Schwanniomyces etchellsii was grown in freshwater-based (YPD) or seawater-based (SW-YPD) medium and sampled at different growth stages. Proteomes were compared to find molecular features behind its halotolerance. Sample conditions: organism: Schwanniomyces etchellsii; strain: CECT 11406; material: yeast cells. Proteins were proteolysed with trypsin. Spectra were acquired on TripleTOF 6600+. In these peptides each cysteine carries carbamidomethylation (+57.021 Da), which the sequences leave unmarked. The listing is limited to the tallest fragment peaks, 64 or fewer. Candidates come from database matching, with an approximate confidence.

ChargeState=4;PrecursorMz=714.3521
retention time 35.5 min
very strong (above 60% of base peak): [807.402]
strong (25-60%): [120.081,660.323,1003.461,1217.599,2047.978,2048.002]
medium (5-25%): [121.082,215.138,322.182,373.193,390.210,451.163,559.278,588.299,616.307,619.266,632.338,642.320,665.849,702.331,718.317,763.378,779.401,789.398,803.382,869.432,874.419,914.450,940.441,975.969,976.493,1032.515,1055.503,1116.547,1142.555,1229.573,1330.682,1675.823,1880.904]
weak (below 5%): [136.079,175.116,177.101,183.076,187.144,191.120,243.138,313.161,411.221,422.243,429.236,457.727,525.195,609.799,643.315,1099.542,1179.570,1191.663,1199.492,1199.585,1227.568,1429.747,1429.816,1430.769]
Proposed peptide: VRTDSTFPAGFMDVITLEATNEHFR (confidence 99%)
Elemental formula: C126H192N34O40S
Explained intensity: 70%
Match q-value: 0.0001
Residues the ladder does not order: V1-S5, M12-D13, E22-H23
Peak annotations: [(175.116, "y1"), (322.182, "y2"), (588.299, "y4"), (702.331, "y5"), (803.382, "y6"), (874.419, "y7"), (1003.461, "y8"), (1116.547, "y9"), (1217.599, "y10"), (1330.682, "y11"), (665.849, "y11++"), (1429.747, "y12"), (1675.823, "y14"), (940.441, "y16++"), (975.969, "y17++"), (2048.002, "y18"), (559.278, "b5"), (660.323, "b6"), (807.402, "b7"), (1032.515, "b10"), (1179.570, "b11"), (1199.585, "y10-H2O"), (120.081, "b2-NH3++"), (642.320, "b6-H2O"), (643.315, "b6-NH3"), (789.398, "b7-H2O"), (632.338, "a6"), (187.144, "internal IT-CO"), (215.138, "internal IT"), (429.236, "internal DVIT"), (451.163, "internal GFMD")]